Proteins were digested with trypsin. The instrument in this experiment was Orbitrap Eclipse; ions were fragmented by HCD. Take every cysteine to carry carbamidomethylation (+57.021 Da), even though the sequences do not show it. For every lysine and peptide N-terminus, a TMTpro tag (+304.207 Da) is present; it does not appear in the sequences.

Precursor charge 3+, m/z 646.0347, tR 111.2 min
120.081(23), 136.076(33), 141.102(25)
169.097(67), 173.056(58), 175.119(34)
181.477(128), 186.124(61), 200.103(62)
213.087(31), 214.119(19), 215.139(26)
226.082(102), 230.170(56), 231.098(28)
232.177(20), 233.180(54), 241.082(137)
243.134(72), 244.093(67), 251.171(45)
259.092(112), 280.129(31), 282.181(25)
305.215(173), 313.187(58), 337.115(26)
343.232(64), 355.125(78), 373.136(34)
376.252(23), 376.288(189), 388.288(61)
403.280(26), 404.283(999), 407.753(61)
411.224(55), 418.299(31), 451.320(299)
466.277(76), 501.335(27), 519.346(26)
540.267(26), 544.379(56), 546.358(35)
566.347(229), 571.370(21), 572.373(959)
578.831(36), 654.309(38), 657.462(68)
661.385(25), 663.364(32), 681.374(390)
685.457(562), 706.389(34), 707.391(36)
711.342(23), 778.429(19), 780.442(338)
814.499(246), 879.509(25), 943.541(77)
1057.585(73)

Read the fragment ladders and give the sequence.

For the precursor at m/z 646.0347 in charge state 3+, the neutral mass is 1935.082 Da.

y-ion ladder, read starting at the C-terminus, from H2O plus a proton (19.018):
y1 451.320: +432.302 = K(+304.21)
y2 566.347: +115.027 = D
y3 681.374: +115.027 = D
y4 780.442: +99.068 = V
y5 879.509: +99.067 = V
From the last y ion to the whole peptide (MH+): 1056.58 = an unread stretch

The b-ion series, read from the N-terminus, with a start of 1.007 (one proton):
b1 404.283: +403.276 = V with the terminal +304.21
b2 501.335: +97.052 = P
b3 572.373: +71.038 = A
b4 685.457: +113.084 = L/I
b5 814.499: +129.042 = E
b6 943.541: +129.042 = E
b7 1057.585: +114.044 = N

Match: VPAIEENVVDDK, calculated mass 1935.081 Da. The masses do not tell L from I, so that choice is not read from the ladders.

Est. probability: 99%
Ions assigned:
| m/z | ion |
|---|---|
| 141.10 | internal PA-CO |
| 169.10 | internal PA |
| 186.12 | internal NV-CO |
| 214.12 | internal NV |
| 215.14 | internal IE-CO |
| 226.08 | internal EN-H2O |
| 231.10 | internal EE-CO |
| 241.08 | internal EE-H2O |
| 243.13 | internal IE |
| 244.09 | internal EN |
| 259.09 | internal EE |
| 282.18 | internal PAI |
| 305.22 | intact tag |
| 313.19 | internal NVV |
| 355.13 | internal EEN-H2O |
| 373.14 | internal EEN |
| 376.29 | a1 |
| 404.28 | b1 |
| 411.22 | internal PAIE |
| 451.32 | y1 |
| 501.34 | b2 |
| 540.27 | internal PAIEE |
| 544.38 | a3 |
| 566.35 | y2 |
| 572.37 | b3 |
| 654.31 | internal PAIEEN |
| 657.46 | a4 |
| 663.36 | y3-H2O |
| 681.37 | y3 |
| 685.46 | b4 |
| 780.44 | y4 |
| 814.50 | b5 |
| 879.51 | y5 |
| 943.54 | b6 |
| 1057.59 | b7 |